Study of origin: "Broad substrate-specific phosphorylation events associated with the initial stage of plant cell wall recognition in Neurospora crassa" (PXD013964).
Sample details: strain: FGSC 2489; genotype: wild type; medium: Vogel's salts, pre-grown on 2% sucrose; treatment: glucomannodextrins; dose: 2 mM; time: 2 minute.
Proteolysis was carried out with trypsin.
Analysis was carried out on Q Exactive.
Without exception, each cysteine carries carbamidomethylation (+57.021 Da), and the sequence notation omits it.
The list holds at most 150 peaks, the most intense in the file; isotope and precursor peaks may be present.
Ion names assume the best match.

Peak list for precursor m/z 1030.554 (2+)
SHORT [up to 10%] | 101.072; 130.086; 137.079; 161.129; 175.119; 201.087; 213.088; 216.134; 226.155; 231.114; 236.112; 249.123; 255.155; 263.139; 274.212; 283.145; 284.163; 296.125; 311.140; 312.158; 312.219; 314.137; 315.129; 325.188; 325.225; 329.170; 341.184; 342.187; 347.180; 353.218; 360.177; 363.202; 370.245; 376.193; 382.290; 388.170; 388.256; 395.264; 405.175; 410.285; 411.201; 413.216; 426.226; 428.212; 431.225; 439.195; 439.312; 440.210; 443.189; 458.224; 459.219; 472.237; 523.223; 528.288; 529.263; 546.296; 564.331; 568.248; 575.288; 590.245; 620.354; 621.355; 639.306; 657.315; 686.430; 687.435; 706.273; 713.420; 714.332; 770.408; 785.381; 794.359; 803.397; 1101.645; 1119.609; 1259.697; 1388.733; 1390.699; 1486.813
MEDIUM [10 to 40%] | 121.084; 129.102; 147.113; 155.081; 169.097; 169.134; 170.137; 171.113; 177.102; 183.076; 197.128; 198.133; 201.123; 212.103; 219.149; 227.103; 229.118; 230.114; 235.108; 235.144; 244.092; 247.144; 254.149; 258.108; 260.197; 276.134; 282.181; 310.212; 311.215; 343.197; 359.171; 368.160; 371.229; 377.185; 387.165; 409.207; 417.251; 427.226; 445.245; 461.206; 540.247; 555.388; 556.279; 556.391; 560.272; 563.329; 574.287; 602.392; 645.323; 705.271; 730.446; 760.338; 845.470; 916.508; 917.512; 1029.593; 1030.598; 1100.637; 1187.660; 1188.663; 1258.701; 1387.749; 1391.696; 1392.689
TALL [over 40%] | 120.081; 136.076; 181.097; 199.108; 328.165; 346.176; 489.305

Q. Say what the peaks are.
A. 147.113: y1, 260.197: y2, 388.256: y3, 489.305: y4, 602.392: y5, 730.446: y6, 845.470: y7, 916.508: y8, 1100.637: y10, 1187.660: y11, 1258.701: y12, 1387.749: y13, 1486.813: y14, 229.118: b2, 427.226: b4, 574.287: b5, 129.102: y1-H2O, 130.086: y1-NH3, 370.245: y3-H2O, 371.229: y3-NH3, 713.420: y6-NH3, 409.207: b4-H2O, 556.279: b5-H2O, 201.123: a2, 546.296: a5, 212.103: int(ASA-H2O), 230.114: int(ASA), 315.129: int(ADQ), 325.188: int(QIT-H2O), 328.165: int(PTF-H2O), 343.197: int(QIT), 346.176: int(PTF), 428.212: int(IADQ), 445.245: int(PTFV), 458.224: int(DQIT), 645.323: int(PTFVEA), 101.072: immonium Q, 120.081: immonium F, 121.084: immonium F iso1, 329.170: int(PTF-H2O) iso1, 347.180: int(PTF) iso1, 575.288: b5 iso1, 917.512: y8 iso1, 1101.645: y10 iso1, 1188.663: y11 iso1, 1259.697: y12 iso1

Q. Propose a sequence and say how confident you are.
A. DIPTFVEASAIADQITQLK
Assignment confidence: 0.99

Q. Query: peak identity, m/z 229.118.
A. The peak at m/z 229.118 comes from b2, that is, the first 2 residues (DI), charge 1+.

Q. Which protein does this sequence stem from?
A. ATP synthase subunit gamma (NCU09119, Q7S2M9), residues 159 to 177.

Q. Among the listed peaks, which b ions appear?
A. b2, b4 and b5.